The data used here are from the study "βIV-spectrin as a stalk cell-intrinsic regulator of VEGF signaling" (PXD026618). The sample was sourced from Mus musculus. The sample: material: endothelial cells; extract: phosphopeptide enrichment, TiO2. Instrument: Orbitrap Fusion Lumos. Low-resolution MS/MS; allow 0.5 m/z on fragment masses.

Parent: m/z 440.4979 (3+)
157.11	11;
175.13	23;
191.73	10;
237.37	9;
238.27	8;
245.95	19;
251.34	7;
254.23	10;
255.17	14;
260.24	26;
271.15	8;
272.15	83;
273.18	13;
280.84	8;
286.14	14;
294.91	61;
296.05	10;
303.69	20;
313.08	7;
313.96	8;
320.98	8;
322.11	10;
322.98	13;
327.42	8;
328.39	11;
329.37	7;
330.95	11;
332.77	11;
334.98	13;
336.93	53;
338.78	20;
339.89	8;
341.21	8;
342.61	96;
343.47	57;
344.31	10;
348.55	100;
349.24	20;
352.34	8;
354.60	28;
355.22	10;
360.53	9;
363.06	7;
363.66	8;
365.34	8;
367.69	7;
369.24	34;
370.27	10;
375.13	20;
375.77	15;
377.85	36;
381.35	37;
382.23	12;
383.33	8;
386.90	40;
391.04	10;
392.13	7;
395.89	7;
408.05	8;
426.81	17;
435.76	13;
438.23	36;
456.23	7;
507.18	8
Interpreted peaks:
175.13 → y(1) +R
272.15 → y(2) +P
352.34 → y(5)^2 +S[+79.9663]PS[+79.9663]
313.08 → b(2) +RR
341.21 → y(3)-H3PO4
157.11 → y(1)-H2O or b(2)^2
408.05 → p-H3PO4^3
Shortlist:
1) RRS[+79.9663]HS[+79.9663]PS[+79.9663]PR, 0.99
Modifications: phosphorylation on S3, phosphorylation on S5 and phosphorylation on S7
Calculated mass: 1318.4734 Da
Precursor mass error: -1.2 ppm
Share of listed intensity explained: 12%
Source protein: Zinc finger protein 638 (Znf638, Q61464)
Residues: 484-492
Residues whose order the peaks leave open: S3-H4, S5-S7